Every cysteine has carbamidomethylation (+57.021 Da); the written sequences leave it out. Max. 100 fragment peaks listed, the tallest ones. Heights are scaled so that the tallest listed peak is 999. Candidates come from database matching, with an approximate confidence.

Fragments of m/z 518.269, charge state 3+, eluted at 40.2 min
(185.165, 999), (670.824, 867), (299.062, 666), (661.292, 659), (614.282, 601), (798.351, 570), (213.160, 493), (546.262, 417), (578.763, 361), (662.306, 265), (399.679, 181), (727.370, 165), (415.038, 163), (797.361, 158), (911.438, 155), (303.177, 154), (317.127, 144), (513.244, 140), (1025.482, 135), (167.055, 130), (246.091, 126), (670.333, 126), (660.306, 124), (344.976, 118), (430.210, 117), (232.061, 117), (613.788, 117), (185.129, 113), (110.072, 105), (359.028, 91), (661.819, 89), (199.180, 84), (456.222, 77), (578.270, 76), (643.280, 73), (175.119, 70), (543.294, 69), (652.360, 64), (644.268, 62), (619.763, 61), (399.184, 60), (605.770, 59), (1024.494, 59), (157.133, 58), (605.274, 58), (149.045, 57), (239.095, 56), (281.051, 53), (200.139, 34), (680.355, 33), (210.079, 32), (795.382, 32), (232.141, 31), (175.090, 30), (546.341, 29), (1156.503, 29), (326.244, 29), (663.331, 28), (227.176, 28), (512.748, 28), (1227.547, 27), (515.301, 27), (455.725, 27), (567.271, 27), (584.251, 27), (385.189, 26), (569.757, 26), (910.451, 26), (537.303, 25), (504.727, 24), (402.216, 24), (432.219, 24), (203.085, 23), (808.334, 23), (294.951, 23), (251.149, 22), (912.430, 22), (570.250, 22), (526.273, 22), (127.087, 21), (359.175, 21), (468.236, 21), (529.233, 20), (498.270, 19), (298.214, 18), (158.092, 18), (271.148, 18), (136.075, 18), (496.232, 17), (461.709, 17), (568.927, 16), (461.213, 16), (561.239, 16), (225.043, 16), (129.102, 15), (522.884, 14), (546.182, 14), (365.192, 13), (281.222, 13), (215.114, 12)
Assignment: VLLAMNLHN(+0.98)NEAGR (confidence 98%)
Modifications: deamidation on N9; Matched intensity: 72%; Cleavages seen: 13 of 13; Protein match: Protein Wnt-16 (WNT16, Q9UBV4); Residues: 197-210; Species: Homo sapiens; Stretches of unproven order: none
Peak identities:
110.072	Imm-H
157.133	int. LA-28
158.092	y1-17
175.090	int. AM-28
175.119	y1
185.129	int. LA
185.165	a2
199.180	int. LL-28
203.085	int. AM
213.160	b2
215.114	y2-17
227.176	int. LL
232.141	y2
246.091	int. MN
251.149	int. LH
298.214	int. LLA
303.177	y3
317.127	int. AMN
326.244	b3
359.175	int. MNL
365.192	int. NLH
399.679	y7^2
430.210	int. LAMN
432.219	y4
456.222	y8^2
496.232	int. MNLH
504.727	y9-17^2
513.244	y9^2
529.233	y5-17
546.262	y5
569.757	y10-18^2
570.250	y10-17^2
578.763	y10^2
605.274	y11-18^2
605.770	y11-17^2
614.282	y11^2
643.280	y6-18
644.268	y6-17
661.292	y6
661.819	y12-18^2
662.306	y12-17^2
670.824	y12^2
727.370	y13^2
798.351	y7
911.438	y8
1025.482	y9
1156.503	y10
1227.547	y11

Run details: The biological source of the sample is Homo sapiens. The proteins had been digested by trypsin. The fragments were produced by HCD.